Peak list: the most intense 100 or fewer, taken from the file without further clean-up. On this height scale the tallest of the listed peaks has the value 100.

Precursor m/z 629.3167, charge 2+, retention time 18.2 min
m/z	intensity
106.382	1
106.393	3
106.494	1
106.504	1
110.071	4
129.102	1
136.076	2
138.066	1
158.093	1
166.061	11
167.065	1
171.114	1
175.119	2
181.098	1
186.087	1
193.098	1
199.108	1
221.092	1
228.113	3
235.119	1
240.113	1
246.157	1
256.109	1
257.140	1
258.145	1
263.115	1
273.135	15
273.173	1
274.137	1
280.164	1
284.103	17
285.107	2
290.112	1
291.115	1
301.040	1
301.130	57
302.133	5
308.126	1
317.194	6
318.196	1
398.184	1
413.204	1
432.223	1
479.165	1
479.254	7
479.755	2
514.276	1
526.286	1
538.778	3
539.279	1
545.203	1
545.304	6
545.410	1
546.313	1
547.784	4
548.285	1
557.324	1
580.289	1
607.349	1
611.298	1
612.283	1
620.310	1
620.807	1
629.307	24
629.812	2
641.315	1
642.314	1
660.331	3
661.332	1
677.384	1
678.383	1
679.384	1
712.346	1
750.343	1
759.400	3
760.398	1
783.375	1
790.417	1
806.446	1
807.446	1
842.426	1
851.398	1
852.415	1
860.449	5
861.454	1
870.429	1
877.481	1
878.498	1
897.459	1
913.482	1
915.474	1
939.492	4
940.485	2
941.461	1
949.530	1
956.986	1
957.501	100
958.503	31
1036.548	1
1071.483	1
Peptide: YHPTVDIDAAR - near certain
Chemical formula: C55H84N16O18 | Intensity explained: 76% | Bonds covered: 10 of 10 | Neutral mass: 1256.619 Da
Assignments: 175.119 [y1], 246.157 [y2], 317.194 [y3], 432.223 [y4], 545.304 [y5], 660.331 [y6], 759.400 [y7], 860.449 [y8], 957.501 [y9], 479.254 [y9 2+], 547.784 [y10 2+], 301.130 [b2], 398.184 [b3], 158.093 [y1-NH3], 939.492 [y9-H2O], 538.778 [y10-H2O 2+], 580.289 [b5-H2O], 273.135 [a2], 620.310 [precursor-H2O 2+], 171.114 [int PT-CO], 181.098 [int PT-H2O], 199.108 [int PT], 235.119 [int HP], 413.204 [int PTVD], 526.286 [int PTVDI], 641.315 [int PTVDID], 110.071 [Imm-H], 136.076 [Imm-Y], 274.137 [a2 M+1], 302.133 [b2 M+1], 318.196 [y3 M+1], 479.755 [y9 2+ M+1], 539.279 [y10-H2O 2+ M+1], 546.313 [y5 M+1], 548.285 [y10 2+ M+1], 620.807 [precursor-H2O 2+ M+1], 642.314 [int PTVDID M+1], 661.332 [y6 M+1], 760.398 [y7 M+1], 861.454 [y8 M+1], 958.503 [y9 M+1]

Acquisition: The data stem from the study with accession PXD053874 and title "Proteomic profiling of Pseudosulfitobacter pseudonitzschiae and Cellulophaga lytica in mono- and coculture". The study covers Cellulophaga lytica and Pseudosulfitobacter pseudonitzschiae. Sample details: material: cells from agar colonies; medium: RMAR agar (1.2% agar). The proteins were cleaved with trypsin. How were the spectra acquired? On Orbitrap Exploris 480, using HCD.